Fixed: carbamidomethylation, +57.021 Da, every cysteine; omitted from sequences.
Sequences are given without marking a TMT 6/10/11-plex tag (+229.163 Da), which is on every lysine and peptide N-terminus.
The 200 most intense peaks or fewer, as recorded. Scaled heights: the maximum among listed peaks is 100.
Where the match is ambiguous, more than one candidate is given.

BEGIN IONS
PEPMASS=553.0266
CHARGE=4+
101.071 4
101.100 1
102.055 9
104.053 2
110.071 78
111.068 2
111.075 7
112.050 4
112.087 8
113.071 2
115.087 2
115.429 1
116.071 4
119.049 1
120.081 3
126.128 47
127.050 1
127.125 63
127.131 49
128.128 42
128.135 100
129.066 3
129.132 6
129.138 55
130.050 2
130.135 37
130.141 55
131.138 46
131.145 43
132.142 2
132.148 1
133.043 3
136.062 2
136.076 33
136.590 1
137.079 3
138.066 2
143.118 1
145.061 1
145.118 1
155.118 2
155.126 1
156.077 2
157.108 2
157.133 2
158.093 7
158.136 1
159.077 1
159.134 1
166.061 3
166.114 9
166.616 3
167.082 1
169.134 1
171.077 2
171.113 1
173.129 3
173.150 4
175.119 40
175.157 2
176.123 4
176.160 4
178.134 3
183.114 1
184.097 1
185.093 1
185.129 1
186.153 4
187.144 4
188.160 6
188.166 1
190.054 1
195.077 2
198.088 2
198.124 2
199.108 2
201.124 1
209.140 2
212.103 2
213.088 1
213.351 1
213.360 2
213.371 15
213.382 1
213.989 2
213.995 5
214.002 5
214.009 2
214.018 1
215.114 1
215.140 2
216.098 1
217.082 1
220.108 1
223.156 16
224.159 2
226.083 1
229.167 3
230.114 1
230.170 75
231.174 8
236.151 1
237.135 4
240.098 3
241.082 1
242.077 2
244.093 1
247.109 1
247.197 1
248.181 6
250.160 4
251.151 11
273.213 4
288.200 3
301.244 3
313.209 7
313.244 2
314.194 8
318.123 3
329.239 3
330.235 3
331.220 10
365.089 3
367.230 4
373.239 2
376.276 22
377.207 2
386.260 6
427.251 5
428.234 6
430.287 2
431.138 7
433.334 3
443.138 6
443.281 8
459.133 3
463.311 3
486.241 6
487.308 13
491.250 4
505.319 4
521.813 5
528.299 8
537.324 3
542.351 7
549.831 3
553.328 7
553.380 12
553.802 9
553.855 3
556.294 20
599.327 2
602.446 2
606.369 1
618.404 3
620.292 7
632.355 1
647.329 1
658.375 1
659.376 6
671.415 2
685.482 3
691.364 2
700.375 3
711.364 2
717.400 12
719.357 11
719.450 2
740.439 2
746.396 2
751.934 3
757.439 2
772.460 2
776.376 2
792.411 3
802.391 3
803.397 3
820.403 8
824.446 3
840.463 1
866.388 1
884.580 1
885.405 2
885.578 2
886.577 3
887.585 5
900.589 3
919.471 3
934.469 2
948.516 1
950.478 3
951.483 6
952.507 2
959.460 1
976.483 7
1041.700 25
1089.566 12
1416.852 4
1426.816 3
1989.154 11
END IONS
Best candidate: M[Oxidation]NEYTVHLGSDTLGDRR
How sure: 99%
Calculated mass: 2208.0796 Da
Explained intensity: 66%
Backbone bonds with an ion: 8 of 16
Organism: Homo sapiens
Neutral mass: 2208.077 Da
Fragment annotation:
m/z 175.119: y1
m/z 331.220: y2
m/z 166.114: y2²⁺
m/z 717.400: y6
m/z 976.483: y9
m/z 1089.566: y10
m/z 377.207: b1
m/z 491.250: b2
m/z 620.292: b3
m/z 157.108: y1-H2O
m/z 158.093: y1-NH3
m/z 313.209: y2-H2O
m/z 314.194: y2-NH3
m/z 428.234: y3-H2O
m/z 215.114: y3-NH3²⁺
m/z 486.241: y4-NH3
m/z 599.327: y5-NH3
m/z 700.375: y6-NH3
m/z 959.460: y9-NH3
m/z 427.251: b2-CH4SO
m/z 556.294: b3-CH4SO
m/z 719.357: b4-CH4SO
m/z 820.403: b5-CH4SO
m/z 866.388: b5-H2O
m/z 919.471: b6-CH4SO
m/z 102.055: immonium E
m/z 104.053: immonium M
m/z 110.071: immonium H
m/z 112.087: immonium R-NH3
m/z 136.076: immonium Y
m/z 230.170: cleaved tag
m/z 126.128: tag reporter
m/z 127.125: tag reporter
m/z 127.131: tag reporter
m/z 128.128: tag reporter
m/z 128.135: tag reporter
m/z 129.132: tag reporter
m/z 129.138: tag reporter
m/z 130.135: tag reporter
m/z 130.141: tag reporter
m/z 131.138: tag reporter
m/z 131.145: tag reporter
m/z 111.075: immonium H 13C
m/z 132.142: tag reporter 13C
m/z 132.148: tag reporter 13C
m/z 137.079: immonium Y 13C
m/z 166.616: y2²⁺ 13C
m/z 176.123: y1 13C
m/z 231.174: cleaved tag 13C

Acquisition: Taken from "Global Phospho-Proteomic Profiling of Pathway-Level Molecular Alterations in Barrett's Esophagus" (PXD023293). Derived from Homo sapiens. Proteolytic enzyme: trypsin. Instrument of acquisition: Q Exactive HF-X. Note that fragments of known charge are reported as if singly charged.